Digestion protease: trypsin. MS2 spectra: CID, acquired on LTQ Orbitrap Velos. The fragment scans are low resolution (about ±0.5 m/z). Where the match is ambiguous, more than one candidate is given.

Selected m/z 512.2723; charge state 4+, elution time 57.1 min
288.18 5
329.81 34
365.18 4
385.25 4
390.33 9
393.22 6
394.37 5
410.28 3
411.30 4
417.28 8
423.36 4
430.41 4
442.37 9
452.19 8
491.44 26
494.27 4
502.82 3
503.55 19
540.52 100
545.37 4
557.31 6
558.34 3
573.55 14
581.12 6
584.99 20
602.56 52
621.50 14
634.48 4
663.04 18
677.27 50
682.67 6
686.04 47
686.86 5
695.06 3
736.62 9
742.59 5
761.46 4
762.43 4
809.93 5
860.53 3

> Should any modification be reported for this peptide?
No, nothing to report.

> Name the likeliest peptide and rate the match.
* QLSVFFGVHEDEIKELR (0.99)

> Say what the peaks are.
ion	m/z
y13^3	540.52
y15^3	602.56
b12-H2O^2	686.04
y5^2	329.81
y12^3	491.44
y9^2	584.99
y11^2	663.04
b11-H2O^2	621.50
y9^3 or b7^2	390.33
y11^3	442.37
y12^2	736.62
y7^2	452.19
y3	417.28
b5-H2O	557.31
y13^2	809.93
y2	288.18
b7-H2O	761.46
y4	545.37
b4-NH3	411.30
b4-H2O	410.28
b12^2	695.06

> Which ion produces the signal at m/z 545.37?
Assignment for m/z 545.37: y4, i.e. the last 4 residues (KELR), charge 1+.

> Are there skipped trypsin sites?
1 missed, following K14.

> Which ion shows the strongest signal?
m/z 540.52 is labelled y13^3, which refers to the last 13 residues (FFGVHEDEIKELR), charge 3+.

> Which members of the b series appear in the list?
b12.